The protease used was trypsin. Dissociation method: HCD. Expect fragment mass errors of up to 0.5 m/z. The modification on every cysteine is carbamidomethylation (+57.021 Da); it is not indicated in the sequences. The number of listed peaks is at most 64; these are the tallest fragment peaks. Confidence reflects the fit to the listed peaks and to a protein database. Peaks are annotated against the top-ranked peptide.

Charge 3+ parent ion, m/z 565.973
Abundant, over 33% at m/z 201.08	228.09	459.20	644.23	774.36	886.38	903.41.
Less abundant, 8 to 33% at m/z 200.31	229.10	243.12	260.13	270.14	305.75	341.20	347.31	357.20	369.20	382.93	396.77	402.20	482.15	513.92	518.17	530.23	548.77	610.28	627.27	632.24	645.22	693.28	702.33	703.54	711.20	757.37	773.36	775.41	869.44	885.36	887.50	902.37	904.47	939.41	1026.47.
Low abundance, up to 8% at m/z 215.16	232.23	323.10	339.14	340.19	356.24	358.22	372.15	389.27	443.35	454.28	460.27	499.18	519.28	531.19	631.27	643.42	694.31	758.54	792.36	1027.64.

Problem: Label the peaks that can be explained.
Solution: 402.20 [y4] | 459.20 [y5] | 530.23 [y6] | 644.23 [y7] | 757.37 [y8] | 886.38 [y9] | 270.14 [b3] | 369.20 [b4] | 482.15 [b5] | 610.28 [b6] | 305.75 [b6++] | 711.20 [b7] | 939.41 [b9] | 627.27 [y7-NH3] | 693.28 [b7-H2O] | 792.36 [b8-H2O] | 396.77 [b8-H2O++] | 454.28 [a5] | 460.27 [y5 isotope] | 531.19 [y6 isotope] | 645.22 [y7 isotope] | 758.54 [y8 isotope] | 887.50 [y9 isotope]

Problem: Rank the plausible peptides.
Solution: PDGVIQTVEINAGGIGR
Estimated confidence: 99%